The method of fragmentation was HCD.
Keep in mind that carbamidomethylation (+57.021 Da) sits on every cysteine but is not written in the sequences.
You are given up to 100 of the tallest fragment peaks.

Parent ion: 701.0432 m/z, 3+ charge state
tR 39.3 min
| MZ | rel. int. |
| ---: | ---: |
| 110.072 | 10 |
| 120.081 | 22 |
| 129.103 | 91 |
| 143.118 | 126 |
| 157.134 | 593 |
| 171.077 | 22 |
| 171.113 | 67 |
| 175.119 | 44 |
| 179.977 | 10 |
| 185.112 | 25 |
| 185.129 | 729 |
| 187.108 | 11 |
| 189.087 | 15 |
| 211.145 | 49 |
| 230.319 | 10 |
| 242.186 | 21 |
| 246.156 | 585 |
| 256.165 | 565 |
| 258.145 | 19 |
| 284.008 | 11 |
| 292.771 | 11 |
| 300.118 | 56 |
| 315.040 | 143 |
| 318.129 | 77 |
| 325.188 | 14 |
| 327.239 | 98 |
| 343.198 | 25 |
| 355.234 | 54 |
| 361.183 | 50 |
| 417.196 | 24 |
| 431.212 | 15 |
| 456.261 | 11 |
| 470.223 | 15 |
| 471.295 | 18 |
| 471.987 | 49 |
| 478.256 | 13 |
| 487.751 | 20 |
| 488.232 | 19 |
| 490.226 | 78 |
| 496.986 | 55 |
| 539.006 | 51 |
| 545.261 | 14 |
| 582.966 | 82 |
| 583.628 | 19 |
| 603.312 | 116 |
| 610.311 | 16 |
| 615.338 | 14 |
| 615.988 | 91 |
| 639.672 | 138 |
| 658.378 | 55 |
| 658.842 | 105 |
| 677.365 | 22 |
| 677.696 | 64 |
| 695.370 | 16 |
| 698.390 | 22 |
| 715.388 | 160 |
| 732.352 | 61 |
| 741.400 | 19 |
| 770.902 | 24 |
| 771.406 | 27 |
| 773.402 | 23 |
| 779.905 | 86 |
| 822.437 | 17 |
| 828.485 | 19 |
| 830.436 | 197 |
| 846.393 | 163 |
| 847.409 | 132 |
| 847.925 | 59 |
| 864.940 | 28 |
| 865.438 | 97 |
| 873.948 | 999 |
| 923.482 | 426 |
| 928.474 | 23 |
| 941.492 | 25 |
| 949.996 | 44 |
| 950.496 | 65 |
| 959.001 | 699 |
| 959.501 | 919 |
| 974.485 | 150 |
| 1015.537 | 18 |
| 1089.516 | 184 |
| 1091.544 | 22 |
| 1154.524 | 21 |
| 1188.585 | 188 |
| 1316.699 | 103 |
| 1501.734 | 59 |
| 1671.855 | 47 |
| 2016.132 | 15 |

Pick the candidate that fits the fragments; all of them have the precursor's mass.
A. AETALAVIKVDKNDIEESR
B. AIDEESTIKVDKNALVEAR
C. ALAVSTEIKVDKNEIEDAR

Pick C, ALAVSTEIKVDKNEIEDAR.

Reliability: 99%
What each peak is:
143.118  internal-AV-CO
157.134  a2
171.077  internal-ST-H2O
171.113  internal-AV
175.119  y1
185.129  b2
187.108  internal-VS
189.087  internal-ST
242.186  internal-IK
246.156  y2
256.165  b3
258.145  internal-AVS
300.118  internal-STE-H2O
318.129  internal-STE
327.239  a4
343.198  internal-KVD
355.234  b4
361.183  y3
417.196  internal-VSTE
431.212  internal-STEI
471.295  internal-KVDK
487.751  y8 2+
490.226  y4
545.261  y9 2+
603.312  y5
615.988  y16 3+
639.672  y17 3+
658.842  y11 2+
677.365  y18 3+
695.370  p-NH3 3+
715.388  y12 2+
732.352  y6
741.400  b14-NH3 2+
770.902  y13-H2O 2+
771.406  y13-H2O 2+ isotope
779.905  y13 2+
830.436  y14 2+
846.393  y7
864.940  y15-H2O 2+
865.438  y15-NH3 2+
873.948  y15 2+
923.482  y16 2+
949.996  y17-H2O 2+
950.496  y17-H2O 2+ isotope
959.001  y17 2+
959.501  y17 2+ isotope
974.485  y8
1015.537  y18 2+
1089.516  y9
1188.585  y10